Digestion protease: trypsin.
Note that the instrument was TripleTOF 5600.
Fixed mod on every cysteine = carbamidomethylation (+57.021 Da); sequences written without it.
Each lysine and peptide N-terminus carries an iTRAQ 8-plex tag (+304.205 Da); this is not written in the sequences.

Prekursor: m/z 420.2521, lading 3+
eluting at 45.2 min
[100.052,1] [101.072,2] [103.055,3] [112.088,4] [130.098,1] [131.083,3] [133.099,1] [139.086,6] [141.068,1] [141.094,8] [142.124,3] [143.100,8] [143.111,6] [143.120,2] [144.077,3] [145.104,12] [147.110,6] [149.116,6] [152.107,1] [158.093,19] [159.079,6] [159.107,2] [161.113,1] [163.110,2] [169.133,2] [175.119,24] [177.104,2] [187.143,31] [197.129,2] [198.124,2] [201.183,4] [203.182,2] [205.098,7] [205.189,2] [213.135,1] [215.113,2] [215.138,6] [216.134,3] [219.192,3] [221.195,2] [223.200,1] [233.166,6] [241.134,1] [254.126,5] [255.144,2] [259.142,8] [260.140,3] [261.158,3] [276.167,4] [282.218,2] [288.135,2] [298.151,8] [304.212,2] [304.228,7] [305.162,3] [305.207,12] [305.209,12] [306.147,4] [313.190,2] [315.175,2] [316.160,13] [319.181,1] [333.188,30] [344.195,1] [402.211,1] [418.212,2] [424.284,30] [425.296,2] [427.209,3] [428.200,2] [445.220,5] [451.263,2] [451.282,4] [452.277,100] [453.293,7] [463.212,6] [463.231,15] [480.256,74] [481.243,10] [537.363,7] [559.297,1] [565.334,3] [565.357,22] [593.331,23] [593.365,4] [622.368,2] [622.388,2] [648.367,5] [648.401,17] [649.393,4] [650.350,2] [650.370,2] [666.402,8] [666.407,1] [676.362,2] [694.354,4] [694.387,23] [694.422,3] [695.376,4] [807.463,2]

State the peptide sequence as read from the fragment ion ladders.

Precursor record: m/z 420.2521 | charge 3+ | neutral mass 1257.734 Da.

y ions read from the C-terminal end; the starting point is water plus a proton (19.018):
y1 175.119: +156.101 = R
y2 276.167: +101.048 = T
y3 333.188: +57.021 = G
y4 480.256: +147.068 = F
y5 593.331: +113.075 = L/I
y6 694.387: +101.056 = T
y7 807.463: +113.076 = L/I
Subtracting the last y ion from MH+: 451.28 = F with the terminal +304.21

b ions, from the N-terminus, starting at a proton (1.007):
b1 452.277: +451.270 = F with the terminal +304.21
b2 565.357: +113.080 = L/I
b3 666.407: +101.050 = T

We match the spectrum to FITIFGTR, calculated mass 1257.739 Da. The ladders do not distinguish L from I.

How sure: 0.99
Fragment ions: 452.277 [b1] | 480.256 [y4] | 187.143 [IT-CO internal] | 333.188 [y3] | 424.284 [a1] | 175.119 [y1] | 593.331 [y5] | 694.387 [y6] | 565.357 [b2] | 158.093 [y1-NH3] | 648.401 [b3-H2O] | 463.231 [y4-NH3] | 316.160 [y3-NH3] | 305.209 [tag ion] | 259.142 [y2-NH3] | 205.098 [FG internal] | 537.363 [a2] | 215.138 [IT internal] | 233.166 [IF-CO internal] | 276.167 [y2] | 261.158 [IF internal] | 197.129 [IT-H2O internal] | 676.362 [y6-H2O] | 807.463 [y7] | 315.175 [y3-H2O] | 666.407 [b3]